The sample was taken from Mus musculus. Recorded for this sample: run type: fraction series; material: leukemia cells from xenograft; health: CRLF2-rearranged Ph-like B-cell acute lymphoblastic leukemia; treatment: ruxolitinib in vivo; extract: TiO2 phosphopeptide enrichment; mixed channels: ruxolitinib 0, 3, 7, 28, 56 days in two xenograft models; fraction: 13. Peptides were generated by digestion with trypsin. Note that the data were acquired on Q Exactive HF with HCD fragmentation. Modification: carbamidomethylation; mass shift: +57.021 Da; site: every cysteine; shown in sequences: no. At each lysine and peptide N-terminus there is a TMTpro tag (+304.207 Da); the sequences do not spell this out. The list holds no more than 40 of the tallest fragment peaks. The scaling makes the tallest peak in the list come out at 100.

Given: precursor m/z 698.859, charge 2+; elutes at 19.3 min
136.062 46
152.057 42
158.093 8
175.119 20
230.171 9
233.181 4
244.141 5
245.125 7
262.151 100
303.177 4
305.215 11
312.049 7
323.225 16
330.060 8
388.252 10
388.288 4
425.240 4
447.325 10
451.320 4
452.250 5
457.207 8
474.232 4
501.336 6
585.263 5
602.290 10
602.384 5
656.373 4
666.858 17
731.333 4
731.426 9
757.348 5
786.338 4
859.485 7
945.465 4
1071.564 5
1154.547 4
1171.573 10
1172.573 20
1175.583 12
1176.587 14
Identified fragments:
  158.09 y1-NH3
  175.12 y1
  244.14 y2-H2O
  245.13 y2-NH3
  262.15 y2
  305.22 intact tag
  452.25 b1
  457.21 y4-NH3
  474.23 y4
  501.34 b2-CH4SO
  585.26 y5-NH3
  602.29 y5
  602.38 b3-CH4SO
  666.86 parent-CH4SO++
  731.33 y6
  731.43 b4-CH4SO
  859.49 b5-CH4SO
  945.47 y8
  1071.56 b7-CH4SO
Leading candidate: M(+15.99)ITEQPDSR (0.99)
Modifications: oxidation on M1
Calculated monoisotopic mass: 1395.6989 Da
Matched intensity: 50%
Source protein: Nucleolysin TIAR (Tial1, P70318)
Protein's organism: Mus musculus
Precursor neutral mass: 1395.703 Da